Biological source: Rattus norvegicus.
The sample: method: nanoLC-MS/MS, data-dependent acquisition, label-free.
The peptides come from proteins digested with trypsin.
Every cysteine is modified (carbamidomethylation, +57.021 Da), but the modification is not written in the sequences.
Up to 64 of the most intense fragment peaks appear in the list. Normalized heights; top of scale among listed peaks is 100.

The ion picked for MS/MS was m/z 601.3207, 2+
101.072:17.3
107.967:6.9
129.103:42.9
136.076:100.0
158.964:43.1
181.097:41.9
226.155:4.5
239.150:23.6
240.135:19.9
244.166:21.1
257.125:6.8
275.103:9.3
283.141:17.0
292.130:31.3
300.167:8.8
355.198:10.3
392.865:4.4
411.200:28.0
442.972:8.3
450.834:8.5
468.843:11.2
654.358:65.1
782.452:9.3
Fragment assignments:
  244.166 y2 +PK
  654.358 y6
  782.452 y7 +K
  292.130 b2 +YQ
  129.103 y1-H2O
  226.155 y2-H2O
  355.198 y3-NH3
  275.103 b2-NH3
  257.125 int. QQ
  283.141 int. PGQ
  411.200 int. PGQQ
  101.072 Imm-Q
  136.076 Imm-Y
Candidate: YQQKPGQQPK
Estimated probability: 90%
Elemental formula: C53H84N16O16; Monoisotopic mass: 1200.6251 Da; Precursor error: +1.4 ppm; Bond coverage: 4 of 9; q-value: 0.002; Neutral mass: 1200.627 Da